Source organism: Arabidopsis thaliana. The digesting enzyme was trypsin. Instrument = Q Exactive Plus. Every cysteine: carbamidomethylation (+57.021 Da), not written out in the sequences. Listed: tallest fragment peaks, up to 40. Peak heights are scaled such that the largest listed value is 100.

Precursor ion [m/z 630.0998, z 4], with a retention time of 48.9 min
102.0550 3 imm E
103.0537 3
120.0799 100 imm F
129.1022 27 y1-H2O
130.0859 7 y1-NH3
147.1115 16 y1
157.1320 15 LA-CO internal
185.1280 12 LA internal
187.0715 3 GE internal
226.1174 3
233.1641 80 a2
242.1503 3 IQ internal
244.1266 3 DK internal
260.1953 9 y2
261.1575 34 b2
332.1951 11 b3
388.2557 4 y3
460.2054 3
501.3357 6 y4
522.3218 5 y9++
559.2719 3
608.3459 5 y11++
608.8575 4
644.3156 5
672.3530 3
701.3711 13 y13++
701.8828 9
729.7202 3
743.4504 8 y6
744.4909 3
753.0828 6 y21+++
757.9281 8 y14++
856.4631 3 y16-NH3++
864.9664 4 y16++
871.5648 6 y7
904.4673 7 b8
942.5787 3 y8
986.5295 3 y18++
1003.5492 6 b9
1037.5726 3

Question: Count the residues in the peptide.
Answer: Number of residues: 23.

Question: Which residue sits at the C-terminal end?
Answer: K, that is, lysine.

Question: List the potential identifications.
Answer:
1. FLALTDKDVLGEGDTAKLEIQIK (prob. 0.99)